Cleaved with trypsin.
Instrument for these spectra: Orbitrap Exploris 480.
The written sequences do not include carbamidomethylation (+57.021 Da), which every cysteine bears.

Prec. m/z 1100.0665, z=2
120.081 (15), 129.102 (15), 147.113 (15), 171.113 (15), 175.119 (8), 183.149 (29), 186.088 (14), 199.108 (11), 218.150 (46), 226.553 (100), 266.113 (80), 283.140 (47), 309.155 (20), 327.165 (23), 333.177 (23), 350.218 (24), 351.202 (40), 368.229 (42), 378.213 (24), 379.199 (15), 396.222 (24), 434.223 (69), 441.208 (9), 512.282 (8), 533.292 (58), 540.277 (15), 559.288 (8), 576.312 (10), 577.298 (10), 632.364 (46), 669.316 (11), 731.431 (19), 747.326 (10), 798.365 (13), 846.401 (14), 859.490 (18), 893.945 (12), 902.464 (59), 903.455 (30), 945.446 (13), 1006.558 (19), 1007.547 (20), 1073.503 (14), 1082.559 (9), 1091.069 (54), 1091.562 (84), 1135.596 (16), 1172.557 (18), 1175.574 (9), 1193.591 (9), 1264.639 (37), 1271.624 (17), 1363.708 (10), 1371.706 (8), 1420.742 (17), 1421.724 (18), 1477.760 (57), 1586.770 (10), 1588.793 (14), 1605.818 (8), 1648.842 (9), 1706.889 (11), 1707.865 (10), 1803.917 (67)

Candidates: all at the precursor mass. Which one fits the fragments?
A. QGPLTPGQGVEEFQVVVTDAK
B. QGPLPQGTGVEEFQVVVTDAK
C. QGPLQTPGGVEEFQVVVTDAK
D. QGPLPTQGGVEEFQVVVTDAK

D
The b and y ions that match come to 21 for A, 21 for B, 21 for C and 23 for D.

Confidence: near certain, 99%
Peak labels: 147.113 y1 | 218.150 y2 | 333.177 y3 | 434.223 y4 | 533.292 y5 | 632.364 y6 | 731.431 y7 | 859.490 y8 | 1006.558 y9 | 1135.596 y10 | 1264.639 y11 | 1363.708 y12 | 1420.742 y13 | 1477.760 y14 | 1605.818 y15 | 1706.889 y16 | 1803.917 y17 | 902.464 y17²⁺ | 1007.547 y19²⁺ | 186.088 b2 | 283.140 b3 | 396.222 b4 | 1193.591 b12 | 129.102 y1-H2O | 559.288 y10-H2O²⁺ | 1588.793 y15-NH3 | 893.945 y17-NH3²⁺ | 266.113 b3-NH3 | 378.213 b4-H2O | 379.199 b4-NH3 | 576.312 b6-H2O | 577.298 b6-NH3 | 1175.574 b12-H2O | 1648.842 b16-H2O | 368.229 a4 | 1091.069 parent-H2O²⁺ | 1091.562 parent-NH3²⁺ | 171.113 int PT-CO | 199.108 int PT | 309.155 int PTQ-H2O | 327.165 int PTQ | 441.208 int PTQGG | 540.277 int PTQGGV | 120.081 immonium F